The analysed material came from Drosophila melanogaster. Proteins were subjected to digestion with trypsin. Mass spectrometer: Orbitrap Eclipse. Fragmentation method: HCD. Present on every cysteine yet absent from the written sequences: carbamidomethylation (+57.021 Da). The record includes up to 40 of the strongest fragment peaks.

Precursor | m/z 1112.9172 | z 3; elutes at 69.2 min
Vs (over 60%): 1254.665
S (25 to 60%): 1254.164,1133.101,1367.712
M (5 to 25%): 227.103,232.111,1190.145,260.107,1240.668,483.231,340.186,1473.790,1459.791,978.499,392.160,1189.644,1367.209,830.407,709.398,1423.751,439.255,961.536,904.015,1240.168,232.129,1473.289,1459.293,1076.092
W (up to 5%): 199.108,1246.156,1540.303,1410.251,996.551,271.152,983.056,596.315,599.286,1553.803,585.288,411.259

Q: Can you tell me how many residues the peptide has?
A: It contains 30 residues.

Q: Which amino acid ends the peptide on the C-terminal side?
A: N (asparagine).

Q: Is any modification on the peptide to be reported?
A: No.

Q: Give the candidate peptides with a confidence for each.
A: NRPDLIPGDLIYARVLNASADIEPELVCVN
Confidence in the match: very strong, 98%

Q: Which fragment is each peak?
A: int(EP-CO) = 199.11 | int(EP) = 227.10 | int(VC-CO) = 232.11 | y2 = 232.13 | int(VC) = 260.11 | b2 = 271.15 | int(IEP) = 340.19 | y3 = 392.16 | int(PDLI) = 439.26 | b4 = 483.23 | b5 = 596.32 | int(PELVC) = 599.29 | b6 = 709.40 | y7 = 830.41 | b16++ = 904.02 | b9 = 978.50 | b18++ = 996.55 | b21++ = 1133.10 | b22++ = 1189.64 | b22++ isotope = 1190.15 | b23++ = 1254.16 | b23++ isotope = 1254.67 | b25++ = 1367.21 | b25++ isotope = 1367.71 | b26++ = 1423.75 | b27++ = 1473.29 | b27++ isotope = 1473.79

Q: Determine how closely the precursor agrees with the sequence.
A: theoretical_mz=1112.9134; error=+3.4 ppm.

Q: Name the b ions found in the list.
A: b2, b4, b5, b6, b9, b16, b18, b21, b22, b23, b25, b26 and b27.